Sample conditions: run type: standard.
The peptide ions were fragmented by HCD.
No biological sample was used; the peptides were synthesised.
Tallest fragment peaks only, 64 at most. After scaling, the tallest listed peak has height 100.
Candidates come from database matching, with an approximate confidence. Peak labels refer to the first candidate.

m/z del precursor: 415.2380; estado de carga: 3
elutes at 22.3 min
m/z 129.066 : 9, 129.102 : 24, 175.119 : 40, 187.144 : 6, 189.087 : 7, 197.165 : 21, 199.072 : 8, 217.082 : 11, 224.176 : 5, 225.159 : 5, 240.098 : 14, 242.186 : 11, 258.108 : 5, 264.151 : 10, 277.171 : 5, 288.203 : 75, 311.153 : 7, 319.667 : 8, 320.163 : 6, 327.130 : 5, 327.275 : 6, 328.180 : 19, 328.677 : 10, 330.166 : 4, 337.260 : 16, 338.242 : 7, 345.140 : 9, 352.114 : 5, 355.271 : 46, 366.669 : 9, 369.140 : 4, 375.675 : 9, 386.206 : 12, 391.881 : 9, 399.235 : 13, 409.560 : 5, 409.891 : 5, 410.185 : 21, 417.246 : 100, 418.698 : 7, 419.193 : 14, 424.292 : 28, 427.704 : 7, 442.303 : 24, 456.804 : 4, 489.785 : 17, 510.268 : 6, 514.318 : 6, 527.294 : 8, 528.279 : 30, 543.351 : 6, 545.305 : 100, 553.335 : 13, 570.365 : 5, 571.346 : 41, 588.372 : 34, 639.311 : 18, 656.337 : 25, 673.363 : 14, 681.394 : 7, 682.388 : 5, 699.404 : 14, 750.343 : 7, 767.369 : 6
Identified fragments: y1 at 175.119, int(SE-CO) at 189.087, int(SE-H2O) at 199.072, int(SE) at 217.082, b2-H2O at 224.176, b2-NH3 at 225.159, int(EQ-H2O) at 240.098, b2 at 242.186, int(EQ) at 258.108, y4-H2O²⁺ at 264.151, b5-H2O²⁺ at 277.171, y2 at 288.203, int(SEQ-H2O) at 327.130, a3 at 327.275, y5-H2O²⁺ at 328.180, int(LSE) at 330.166, b3-H2O at 337.260, b3-NH3 at 338.242, int(SEQ) at 345.140, b3 at 355.271, y3-H2O at 399.235, precursor-NH3³⁺ at 409.560, precursor-NH3³⁺ isotope at 409.891, y3 at 417.246, b4-H2O at 424.292, b4 at 442.303, y4-H2O at 527.294, y4-NH3 at 528.279, a5 at 543.351, y4 at 545.305, b5-H2O at 553.335, b5 at 571.346, y5-NH3 at 656.337, y5 at 673.363, b6-H2O at 681.394, b6 at 699.404
Suggested sequence: KLLSEQQELR
Probability correct: 99%
Runners-up: none found
Molecular formula: C53H94N16O18
Calculated mass: 1242.6932 Da
Intensity explained: 72%
Backbone bonds with an ion: 8 of 9
Precursor neutral mass: 1242.692 Da